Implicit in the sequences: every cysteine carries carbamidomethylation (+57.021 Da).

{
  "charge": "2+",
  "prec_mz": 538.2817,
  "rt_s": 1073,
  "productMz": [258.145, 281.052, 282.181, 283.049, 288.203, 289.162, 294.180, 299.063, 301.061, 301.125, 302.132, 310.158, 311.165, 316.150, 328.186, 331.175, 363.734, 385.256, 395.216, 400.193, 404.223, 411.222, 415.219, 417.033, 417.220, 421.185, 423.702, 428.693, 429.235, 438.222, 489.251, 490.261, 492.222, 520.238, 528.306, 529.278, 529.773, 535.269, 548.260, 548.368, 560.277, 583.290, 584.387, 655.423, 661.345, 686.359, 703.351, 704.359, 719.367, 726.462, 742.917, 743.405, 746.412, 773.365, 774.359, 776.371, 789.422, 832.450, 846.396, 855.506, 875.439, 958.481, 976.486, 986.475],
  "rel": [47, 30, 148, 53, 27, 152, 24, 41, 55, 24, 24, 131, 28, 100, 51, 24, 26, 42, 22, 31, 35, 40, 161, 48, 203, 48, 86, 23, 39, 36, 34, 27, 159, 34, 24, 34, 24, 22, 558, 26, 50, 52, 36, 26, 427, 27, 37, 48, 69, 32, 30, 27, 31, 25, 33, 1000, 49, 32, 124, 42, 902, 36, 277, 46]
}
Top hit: VTVDIMQGGR
P(correct): 99%
Monoisotopic mass: 1074.5492 Da
Mass error: -0.3 ppm
Explained intensity: 68%
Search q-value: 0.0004
Precursor neutral mass: 1074.549 Da
Order taken from the database: G8-R10
Annotated peaks:
ion	m/z
b3-H2O	282.181
y3	289.162
int TVD	316.150
int VDI	328.186
y6++	331.175
y4-NH3	400.193
b4	415.219
y4	417.220
int TVDI	429.235
y8++	438.222
b5	528.306
precursor-H2O++	529.278
precursor-NH3++	529.773
y5	548.260
y6	661.345
y7	776.371
y8	875.439
y9-H2O	958.481
y9	976.486

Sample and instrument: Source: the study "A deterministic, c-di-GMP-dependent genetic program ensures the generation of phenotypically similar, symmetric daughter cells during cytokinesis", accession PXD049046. Sample: Myxococcus xanthus. The sample: material: cells; treatment: biotin 100 µM and cephalexin 35 µg/ml; time: 4 h; medium: 1% CTT liquid medium; extract: streptavidin enrichment of biotinylated proteins, on-bead tryptic digest. Peptides were generated by digestion with trypsin. Data were collected with HCD fragmentation on Orbitrap Exploris 480.